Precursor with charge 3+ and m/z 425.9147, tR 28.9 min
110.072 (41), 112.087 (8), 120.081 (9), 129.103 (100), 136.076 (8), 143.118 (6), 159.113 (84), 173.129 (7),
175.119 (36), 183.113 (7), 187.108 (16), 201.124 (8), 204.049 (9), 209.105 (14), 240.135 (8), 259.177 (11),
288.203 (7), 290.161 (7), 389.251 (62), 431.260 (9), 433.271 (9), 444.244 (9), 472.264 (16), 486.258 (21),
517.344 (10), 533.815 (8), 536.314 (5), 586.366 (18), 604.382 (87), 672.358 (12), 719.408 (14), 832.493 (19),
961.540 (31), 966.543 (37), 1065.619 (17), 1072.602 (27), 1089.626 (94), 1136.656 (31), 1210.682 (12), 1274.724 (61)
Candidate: SVKELDSKTIR
Match confidence: 99%
Next best: n/a
Modified residues: none
Chemical formula: C54H98N16O19
Precursor error: +2.2 ppm
Matched intensity: 59%
Cleavages seen: 9 of 10
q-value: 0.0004
Protein: Double-strand-break repair protein rad21 homolog (RAD21, O60216)
Residues: 328-338
Protein's organism: Homo sapiens
Labelled peaks:
175.119 → y1 +R
288.203 → y2 +I
389.251 → y3 +T
517.344 → y4 +K
259.177 → y4²⁺
604.382 → y5 +S
719.408 → y6 +D
832.493 → y7 +L
961.540 → y8 +E
1089.626 → y9 +K
187.108 → b2 +SV
444.244 → b4 +KE
672.358 → b6 +LD
586.366 → y5-H2O
472.264 → y8-H2O²⁺
1072.602 → y9-NH3
536.314 → y9-H2O²⁺
486.258 → b9-NH3²⁺
159.113 → a2
112.087 → R-NH3 immonium

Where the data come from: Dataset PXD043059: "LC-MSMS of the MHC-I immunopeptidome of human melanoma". Taxon: Homo sapiens. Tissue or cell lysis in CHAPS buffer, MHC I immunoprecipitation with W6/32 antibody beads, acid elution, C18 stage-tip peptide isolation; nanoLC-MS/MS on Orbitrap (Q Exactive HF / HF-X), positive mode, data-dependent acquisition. Experimental condition: extract: MHC class I immunoprecipitated peptides. No enzymatic digestion preceded the measurement of these peptides.